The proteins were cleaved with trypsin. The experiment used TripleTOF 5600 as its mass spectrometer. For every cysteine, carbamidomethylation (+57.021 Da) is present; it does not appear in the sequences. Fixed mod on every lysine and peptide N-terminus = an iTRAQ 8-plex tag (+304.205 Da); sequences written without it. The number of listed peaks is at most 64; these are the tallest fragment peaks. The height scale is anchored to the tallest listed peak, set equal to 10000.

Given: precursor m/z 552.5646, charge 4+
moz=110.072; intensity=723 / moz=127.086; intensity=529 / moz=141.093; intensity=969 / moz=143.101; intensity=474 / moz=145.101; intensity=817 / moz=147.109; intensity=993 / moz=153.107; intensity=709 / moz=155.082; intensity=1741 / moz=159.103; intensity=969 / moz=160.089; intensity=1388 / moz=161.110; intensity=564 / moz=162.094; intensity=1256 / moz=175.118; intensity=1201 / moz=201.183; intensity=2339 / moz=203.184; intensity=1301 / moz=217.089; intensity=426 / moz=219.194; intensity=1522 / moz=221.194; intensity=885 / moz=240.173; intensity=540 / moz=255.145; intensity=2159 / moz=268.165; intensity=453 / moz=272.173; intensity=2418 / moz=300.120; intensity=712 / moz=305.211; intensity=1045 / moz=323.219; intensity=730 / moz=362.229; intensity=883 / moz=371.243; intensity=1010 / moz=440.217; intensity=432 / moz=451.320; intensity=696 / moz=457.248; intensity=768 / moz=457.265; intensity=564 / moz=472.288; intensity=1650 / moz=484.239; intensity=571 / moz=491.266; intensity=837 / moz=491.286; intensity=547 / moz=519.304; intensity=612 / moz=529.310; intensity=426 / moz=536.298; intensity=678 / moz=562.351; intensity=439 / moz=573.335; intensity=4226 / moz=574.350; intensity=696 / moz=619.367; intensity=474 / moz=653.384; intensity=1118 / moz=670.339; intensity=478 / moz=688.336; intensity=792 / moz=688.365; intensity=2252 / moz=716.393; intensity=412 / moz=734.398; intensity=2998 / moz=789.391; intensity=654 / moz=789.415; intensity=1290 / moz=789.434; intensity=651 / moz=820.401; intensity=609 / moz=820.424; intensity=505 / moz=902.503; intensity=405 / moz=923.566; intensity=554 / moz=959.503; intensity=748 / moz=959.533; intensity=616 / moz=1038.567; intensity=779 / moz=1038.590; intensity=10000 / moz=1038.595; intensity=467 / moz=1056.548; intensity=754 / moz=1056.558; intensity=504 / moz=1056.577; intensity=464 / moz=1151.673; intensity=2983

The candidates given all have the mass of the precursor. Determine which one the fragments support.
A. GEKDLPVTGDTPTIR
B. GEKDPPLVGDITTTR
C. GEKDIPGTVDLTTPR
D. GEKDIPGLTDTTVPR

D, i.e. GEKDIPGLTDTTVPR.

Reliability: high, 99%
Peaks accounted for: 175.12 [y1], 255.15 [y2-NH3], 268.17 [int. IPG], 272.17 [y2], 305.21 [whole tag], 362.23 [b1], 371.24 [y3], 472.29 [y4], 484.24 [int. PGLTD], 491.29 [b2], 573.34 [y5], 653.38 [b7++], 670.34 [y6-H2O], 688.37 [y6], 789.42 [y7], 902.50 [y8], 923.57 [b3], 959.50 [y9], 959.53 [b13-H2O++], 1038.57 [y10-H2O], 1038.60 [b4], 1056.58 [y10], 1151.67 [b5]